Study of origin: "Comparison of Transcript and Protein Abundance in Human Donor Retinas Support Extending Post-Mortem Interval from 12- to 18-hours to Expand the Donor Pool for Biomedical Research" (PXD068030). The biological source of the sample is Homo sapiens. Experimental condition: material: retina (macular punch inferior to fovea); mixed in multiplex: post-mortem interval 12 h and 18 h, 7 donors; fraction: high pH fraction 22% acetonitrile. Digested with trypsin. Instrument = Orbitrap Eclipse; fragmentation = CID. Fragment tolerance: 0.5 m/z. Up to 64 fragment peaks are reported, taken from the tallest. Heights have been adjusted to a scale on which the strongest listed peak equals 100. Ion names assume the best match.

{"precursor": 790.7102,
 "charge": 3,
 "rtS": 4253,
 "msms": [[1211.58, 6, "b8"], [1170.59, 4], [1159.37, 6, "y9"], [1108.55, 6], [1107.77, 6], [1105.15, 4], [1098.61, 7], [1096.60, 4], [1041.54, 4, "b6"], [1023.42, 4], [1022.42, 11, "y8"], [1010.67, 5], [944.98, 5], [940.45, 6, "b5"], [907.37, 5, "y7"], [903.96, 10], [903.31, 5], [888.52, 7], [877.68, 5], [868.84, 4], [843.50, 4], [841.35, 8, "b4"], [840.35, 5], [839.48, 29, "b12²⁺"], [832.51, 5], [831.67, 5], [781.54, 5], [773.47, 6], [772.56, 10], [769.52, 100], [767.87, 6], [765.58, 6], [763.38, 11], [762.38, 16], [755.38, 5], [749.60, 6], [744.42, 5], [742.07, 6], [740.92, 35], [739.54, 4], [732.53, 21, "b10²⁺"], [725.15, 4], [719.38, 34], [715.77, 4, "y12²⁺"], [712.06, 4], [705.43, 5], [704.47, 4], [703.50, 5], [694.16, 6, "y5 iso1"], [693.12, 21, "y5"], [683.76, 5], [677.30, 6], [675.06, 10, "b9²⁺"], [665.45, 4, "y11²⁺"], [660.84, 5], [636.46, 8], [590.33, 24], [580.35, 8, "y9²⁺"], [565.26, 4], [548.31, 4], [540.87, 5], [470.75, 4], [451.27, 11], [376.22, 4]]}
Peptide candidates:
1. (tmtpro)-EMFEVTGLHDVDQGWM(ox)R (prob. 99%)
Mods: a TMTpro tag on the N-terminus and oxidation on M16 | Formula: C97[13C]7H157N25[15N]2O32S2 | Monoisotopic mass: 2369.1105 Da | Mass error: -0.7 ppm | Matched intensity: 25% | Bond coverage: 7 of 16 | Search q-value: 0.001 | Observed mass: 2369.109 Da